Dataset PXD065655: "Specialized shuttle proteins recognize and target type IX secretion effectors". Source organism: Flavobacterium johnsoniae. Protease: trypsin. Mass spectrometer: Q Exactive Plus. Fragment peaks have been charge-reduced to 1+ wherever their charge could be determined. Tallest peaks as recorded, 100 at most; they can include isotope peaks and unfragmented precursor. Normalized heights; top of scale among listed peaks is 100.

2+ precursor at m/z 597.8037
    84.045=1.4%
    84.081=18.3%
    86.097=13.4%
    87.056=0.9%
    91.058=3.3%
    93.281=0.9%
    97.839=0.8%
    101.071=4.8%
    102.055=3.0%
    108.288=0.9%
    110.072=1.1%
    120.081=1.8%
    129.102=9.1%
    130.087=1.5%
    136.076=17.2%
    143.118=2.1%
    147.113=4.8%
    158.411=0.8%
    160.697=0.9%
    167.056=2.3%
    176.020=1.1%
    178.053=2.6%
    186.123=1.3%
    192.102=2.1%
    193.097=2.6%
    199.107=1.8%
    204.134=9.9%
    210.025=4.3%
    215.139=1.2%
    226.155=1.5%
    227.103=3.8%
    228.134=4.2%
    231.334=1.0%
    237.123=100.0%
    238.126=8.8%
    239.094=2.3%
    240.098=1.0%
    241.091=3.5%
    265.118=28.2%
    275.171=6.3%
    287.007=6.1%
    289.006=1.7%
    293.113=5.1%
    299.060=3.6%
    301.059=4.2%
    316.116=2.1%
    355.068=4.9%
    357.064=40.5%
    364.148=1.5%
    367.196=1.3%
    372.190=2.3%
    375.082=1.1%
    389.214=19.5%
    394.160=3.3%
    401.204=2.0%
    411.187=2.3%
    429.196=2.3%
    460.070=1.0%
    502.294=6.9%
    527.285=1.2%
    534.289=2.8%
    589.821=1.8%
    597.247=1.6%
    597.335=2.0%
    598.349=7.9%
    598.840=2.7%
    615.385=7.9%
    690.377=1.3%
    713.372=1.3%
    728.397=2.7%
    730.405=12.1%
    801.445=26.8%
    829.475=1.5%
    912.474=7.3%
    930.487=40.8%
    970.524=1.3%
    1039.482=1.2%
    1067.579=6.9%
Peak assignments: y1 +K = 147.11; y2 +G = 204.13; y3 +A = 275.17; y4 +N = 389.21; y5 +I = 502.29; y6 +L = 615.39; y7 +D = 730.41; y8 +A = 801.45; y9 +E = 930.49; b2 +TY = 265.12; b3 +E = 394.16; y1-H2O = 129.10; y1-NH3 = 130.09; y2-H2O = 186.12; y4-NH3 = 372.19; y9-H2O = 912.47; a2 = 237.12; internal IN = 228.13; internal YE = 293.11; internal EAD = 316.12; internal YEA = 364.15; internal EADL = 429.20; imm. E-H2O = 84.05; imm. K-NH3 = 84.08; imm. L/I = 86.10; imm. N = 87.06; imm. E = 102.06; imm. Y = 136.08; a2 13C = 238.13
Candidates, best first:
#1 TYEADLINAGK (prob. 99%)
Modifications: none
Chemical formula: C52H83N13O19
Error: +0.0 ppm
Share of listed intensity explained: 70%
Protein match: PKD domain containing protein (Fjoh_1123, A5FKW5)
Organism: Flavobacterium johnsoniae
Neutral mass: 1193.593 Da
Order taken from the database: T1-Y2